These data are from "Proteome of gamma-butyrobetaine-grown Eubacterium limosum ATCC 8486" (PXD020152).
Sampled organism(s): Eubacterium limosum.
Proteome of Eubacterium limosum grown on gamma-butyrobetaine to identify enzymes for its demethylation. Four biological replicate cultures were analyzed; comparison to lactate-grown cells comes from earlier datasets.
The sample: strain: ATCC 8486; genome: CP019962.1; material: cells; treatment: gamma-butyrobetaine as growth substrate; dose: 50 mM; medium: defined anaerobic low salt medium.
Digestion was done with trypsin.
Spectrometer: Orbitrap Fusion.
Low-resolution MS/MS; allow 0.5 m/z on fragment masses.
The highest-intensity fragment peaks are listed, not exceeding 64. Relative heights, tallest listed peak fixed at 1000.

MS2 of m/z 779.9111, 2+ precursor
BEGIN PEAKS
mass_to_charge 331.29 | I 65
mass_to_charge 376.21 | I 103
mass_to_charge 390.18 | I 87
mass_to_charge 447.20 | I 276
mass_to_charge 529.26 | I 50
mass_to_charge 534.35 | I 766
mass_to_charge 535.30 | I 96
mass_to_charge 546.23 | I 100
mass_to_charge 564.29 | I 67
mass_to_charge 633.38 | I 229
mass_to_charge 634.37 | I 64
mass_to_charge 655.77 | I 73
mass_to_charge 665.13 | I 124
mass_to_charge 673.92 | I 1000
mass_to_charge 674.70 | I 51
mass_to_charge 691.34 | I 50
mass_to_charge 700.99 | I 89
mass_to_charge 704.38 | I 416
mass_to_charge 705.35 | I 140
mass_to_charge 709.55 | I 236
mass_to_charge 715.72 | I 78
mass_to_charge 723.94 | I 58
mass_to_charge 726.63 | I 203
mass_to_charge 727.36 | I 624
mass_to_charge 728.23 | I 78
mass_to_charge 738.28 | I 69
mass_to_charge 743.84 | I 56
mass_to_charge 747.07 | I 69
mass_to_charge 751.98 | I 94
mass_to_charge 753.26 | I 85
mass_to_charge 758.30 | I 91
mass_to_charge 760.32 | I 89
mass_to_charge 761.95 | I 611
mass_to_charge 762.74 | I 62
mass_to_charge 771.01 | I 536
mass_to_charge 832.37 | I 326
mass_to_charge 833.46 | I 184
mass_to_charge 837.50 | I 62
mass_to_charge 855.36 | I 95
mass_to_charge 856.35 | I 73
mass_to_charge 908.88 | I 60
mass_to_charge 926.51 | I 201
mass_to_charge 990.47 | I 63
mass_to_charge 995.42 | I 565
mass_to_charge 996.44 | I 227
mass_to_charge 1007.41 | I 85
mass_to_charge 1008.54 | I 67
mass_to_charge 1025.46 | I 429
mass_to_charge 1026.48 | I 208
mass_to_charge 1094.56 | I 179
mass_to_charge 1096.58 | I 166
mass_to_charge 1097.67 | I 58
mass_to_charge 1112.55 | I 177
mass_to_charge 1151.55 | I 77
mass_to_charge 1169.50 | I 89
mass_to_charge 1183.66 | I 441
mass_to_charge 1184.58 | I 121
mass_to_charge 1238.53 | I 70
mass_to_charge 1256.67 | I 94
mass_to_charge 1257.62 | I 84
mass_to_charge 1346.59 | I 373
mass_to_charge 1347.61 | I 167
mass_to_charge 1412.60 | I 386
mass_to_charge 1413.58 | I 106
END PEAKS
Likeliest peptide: IVYSTYQAVSGSGVK, probability 0.99
Mods: none
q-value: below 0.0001
Species: Eubacterium limosum
Neutral mass: 1557.808 Da
Fragment annotation: 376.21 -> b3, 390.18 -> y4, 447.20 -> y5, 534.35 -> y6, 535.30 -> y6+i, 546.23 -> b5-18, 564.29 -> b5, 633.38 -> y7, 634.37 -> y7+i, 673.92 -> y13^2, 704.38 -> y8, 705.35 -> y8+i, 727.36 -> b6, 728.23 -> b6+i, 771.01 -> precursor-18^2, 832.37 -> y9, 833.46 -> y9+i, 837.50 -> b7-18, 855.36 -> b7, 926.51 -> b8, 995.42 -> y10, 996.44 -> y10+i, 1007.41 -> b9-18, 1025.46 -> b9, 1026.48 -> b9+i, 1094.56 -> b10-18, 1096.58 -> y11, 1097.67 -> y11+i, 1112.55 -> b10, 1151.55 -> b11-18, 1169.50 -> b11, 1183.66 -> y12, 1184.58 -> y12+i, 1238.53 -> b12-18, 1256.67 -> b12, 1257.62 -> b12+i, 1346.59 -> y13, 1347.61 -> y13+i, 1412.60 -> b14, 1413.58 -> b14+i